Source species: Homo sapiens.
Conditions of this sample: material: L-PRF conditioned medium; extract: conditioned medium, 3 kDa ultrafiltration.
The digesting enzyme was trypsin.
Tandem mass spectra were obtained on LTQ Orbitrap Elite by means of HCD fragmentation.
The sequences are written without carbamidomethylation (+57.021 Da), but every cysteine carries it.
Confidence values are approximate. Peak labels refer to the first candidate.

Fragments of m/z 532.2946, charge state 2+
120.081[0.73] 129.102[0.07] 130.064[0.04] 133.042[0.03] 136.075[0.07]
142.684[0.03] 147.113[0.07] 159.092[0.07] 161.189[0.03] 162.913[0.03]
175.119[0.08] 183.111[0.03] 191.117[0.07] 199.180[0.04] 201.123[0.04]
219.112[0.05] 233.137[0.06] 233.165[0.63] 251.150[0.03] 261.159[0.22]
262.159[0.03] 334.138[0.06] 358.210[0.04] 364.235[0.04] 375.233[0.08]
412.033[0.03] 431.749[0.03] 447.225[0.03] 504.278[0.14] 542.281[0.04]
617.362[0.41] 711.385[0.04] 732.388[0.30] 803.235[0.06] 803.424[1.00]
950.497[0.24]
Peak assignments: imm(F) = 120.08, y1 = 175.12, int. IS-H2O = 183.11, int. FA-CO = 191.12, int. IS = 201.12, int. FA = 219.11, a2 = 233.17, b2 = 261.16, int. FAD = 334.14, y3-NH3 = 358.21, y3 = 375.23, b4 = 447.23, y4 = 504.28, y5 = 617.36, y6 = 732.39, y7 = 803.42, y8 = 950.50
Best candidate: LFADIEISR 0.50; alternatively LFADIELSR 0.50
The sequence fits with Ile and with Leu.